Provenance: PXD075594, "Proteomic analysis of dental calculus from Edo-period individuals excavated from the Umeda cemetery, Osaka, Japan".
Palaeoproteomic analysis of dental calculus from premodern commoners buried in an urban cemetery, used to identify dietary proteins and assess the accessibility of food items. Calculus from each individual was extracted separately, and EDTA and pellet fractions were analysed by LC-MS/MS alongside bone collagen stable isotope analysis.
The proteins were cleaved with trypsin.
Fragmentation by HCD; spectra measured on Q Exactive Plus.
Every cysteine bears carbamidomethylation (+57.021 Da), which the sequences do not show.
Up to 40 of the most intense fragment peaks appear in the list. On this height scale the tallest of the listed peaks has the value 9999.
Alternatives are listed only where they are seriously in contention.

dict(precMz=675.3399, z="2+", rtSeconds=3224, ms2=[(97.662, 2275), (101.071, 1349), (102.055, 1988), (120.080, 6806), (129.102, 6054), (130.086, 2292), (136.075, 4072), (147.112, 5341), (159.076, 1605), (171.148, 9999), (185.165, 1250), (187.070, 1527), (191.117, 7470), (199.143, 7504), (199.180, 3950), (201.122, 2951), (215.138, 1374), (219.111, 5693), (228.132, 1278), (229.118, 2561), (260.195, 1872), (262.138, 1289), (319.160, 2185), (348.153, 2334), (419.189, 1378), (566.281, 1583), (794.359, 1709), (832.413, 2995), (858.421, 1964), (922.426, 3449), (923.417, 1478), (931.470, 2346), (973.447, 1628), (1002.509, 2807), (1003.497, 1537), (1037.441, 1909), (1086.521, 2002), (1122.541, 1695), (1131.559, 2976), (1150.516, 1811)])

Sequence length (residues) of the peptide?
Peptide length = 12 residues.

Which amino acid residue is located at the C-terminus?
Lysine (K).

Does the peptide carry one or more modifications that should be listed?
Negative.

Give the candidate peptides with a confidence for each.
AFEAVELRDGDK
ID confidence: 0.99

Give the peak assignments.
191.117 a2, 120.080 immonium F, 129.102 y1-H2O, 219.111 b2, 147.112 y1, 832.413 y7, 1131.559 y10, 201.122 int(VE-CO), 1002.509 y9, 229.118 int(VE), 931.470 y8, 348.153 b3, 130.086 y1-NH3, 319.160 y3, 102.055 immonium E, 566.281 y10++, 419.189 b4, 262.138 y2

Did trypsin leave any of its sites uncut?
1 skipped, after R8.

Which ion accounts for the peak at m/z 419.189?
The peak at m/z 419.189 comes from b4, that is, the first 4 residues (AFEA), charge 1+.

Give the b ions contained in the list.
b2, b3 and b4.